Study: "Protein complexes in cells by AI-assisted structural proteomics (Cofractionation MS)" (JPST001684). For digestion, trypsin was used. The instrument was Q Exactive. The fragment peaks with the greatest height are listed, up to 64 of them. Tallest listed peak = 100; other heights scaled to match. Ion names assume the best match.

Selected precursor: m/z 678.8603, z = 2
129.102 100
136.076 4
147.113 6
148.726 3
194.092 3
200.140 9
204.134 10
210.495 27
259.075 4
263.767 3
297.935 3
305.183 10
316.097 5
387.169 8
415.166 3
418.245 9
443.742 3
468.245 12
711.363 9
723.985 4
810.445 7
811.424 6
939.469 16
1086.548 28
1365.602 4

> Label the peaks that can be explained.
147.113 y1 +K; 204.134 y2 +G; 305.183 y3 +T; 468.245 y4 +Y; 711.363 y7 +GSV; 1086.548 y10 +FEV; 418.245 b4; 129.102 y1-H2O; 136.076 Imm-Y

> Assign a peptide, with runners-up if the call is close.
AAKFEVGSVYTGK
Confidence in the match: 99%

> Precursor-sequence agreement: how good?
The calculated m/z equals 678.8615; accordingly, the error equals -1.8 ppm.

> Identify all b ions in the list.
b4.